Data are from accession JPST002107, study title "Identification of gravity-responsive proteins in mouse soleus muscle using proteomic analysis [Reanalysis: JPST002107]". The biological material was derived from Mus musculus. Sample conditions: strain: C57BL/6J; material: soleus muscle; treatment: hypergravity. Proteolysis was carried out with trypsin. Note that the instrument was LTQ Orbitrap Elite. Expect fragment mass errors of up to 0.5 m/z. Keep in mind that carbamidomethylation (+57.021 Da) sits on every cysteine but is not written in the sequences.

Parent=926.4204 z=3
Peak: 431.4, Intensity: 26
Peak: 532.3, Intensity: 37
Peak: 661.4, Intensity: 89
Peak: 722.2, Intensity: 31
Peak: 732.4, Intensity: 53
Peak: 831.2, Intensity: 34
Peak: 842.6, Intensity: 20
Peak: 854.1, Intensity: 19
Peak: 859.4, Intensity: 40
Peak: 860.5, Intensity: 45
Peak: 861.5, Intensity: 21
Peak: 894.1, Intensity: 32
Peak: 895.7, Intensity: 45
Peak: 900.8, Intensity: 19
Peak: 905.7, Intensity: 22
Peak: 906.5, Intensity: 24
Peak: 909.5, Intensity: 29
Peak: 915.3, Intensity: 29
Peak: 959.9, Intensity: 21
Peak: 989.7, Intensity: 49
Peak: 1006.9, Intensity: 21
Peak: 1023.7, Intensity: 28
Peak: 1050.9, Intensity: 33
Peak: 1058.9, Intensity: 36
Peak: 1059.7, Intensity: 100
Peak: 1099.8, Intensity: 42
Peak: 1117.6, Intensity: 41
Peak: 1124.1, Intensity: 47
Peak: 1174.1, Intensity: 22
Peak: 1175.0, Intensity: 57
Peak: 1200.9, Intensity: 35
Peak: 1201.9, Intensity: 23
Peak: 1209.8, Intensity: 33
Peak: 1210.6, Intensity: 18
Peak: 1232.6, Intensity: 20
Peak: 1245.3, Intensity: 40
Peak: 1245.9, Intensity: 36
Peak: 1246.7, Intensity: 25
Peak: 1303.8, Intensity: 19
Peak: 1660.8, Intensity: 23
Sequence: AIM(+15.99)T(-18.01)YVSCFYHAFAGAEQAETAANR
Posterior probability: 65%
Next best: AIM(+15.99)TYVS(-18.01)CFYHAFAGAEQAETAANR (confidence 5%)
Same sequence; the site is what is uncertain.
Fragment matches (first sequence):
* 431.4 = y_4
* 532.3 = y_5
* 661.4 = y_6
* 722.2 = b_12++
* 732.4 = y_7
* 831.2 = b_14++
* 854.1 = y_16++
* 859.4 = b_15++
* 860.5 = y_8
* 861.5 = y_8 iso1
* 906.5 = b_8-H2O
* 959.9 = b_17++
* 989.7 = y_9
* 1023.7 = b_18++
* 1050.9 = y_19++
* 1058.9 = b_19++
* 1117.6 = y_11
* 1174.1 = b_21++
* 1209.8 = b_22++
* 1245.3 = b_23++
* 1660.8 = b_14